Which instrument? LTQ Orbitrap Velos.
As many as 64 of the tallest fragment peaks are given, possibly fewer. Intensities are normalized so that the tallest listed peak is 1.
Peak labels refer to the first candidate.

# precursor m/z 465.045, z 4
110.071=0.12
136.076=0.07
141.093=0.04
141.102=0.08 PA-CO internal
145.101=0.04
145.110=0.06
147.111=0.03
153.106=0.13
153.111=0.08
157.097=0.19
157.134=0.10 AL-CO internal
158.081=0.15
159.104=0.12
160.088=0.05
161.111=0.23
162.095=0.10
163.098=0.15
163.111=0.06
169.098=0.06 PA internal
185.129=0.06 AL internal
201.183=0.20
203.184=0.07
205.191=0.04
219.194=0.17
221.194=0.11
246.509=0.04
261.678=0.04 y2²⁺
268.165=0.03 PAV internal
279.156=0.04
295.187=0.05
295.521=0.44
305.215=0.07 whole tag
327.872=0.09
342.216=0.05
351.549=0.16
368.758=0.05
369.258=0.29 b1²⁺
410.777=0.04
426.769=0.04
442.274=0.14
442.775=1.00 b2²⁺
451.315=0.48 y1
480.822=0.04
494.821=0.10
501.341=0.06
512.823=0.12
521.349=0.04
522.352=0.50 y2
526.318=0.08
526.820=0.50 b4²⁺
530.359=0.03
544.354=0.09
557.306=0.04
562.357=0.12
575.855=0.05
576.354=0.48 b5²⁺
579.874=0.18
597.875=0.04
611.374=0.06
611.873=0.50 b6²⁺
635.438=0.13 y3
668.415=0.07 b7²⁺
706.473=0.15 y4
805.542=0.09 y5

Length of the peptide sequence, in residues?
A total of 9 residues.

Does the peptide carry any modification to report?
Reportable modification: yes; an iTRAQ 8-plex tag on the N-terminus, an iTRAQ 8-plex tag on K1, oxidation on M2 and an iTRAQ 8-plex tag on K9.

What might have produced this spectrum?
* [iTRAQ8plex]-K[iTRAQ8plex]M[Oxidation]PAVALAK[iTRAQ8plex] (prob. 0.98)

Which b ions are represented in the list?
b1, b2, b4, b5, b6 and b7.

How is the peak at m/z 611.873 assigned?
The ion b6²⁺ accounts for m/z 611.873: the first 6 residues (KMPAVA), charge 2+.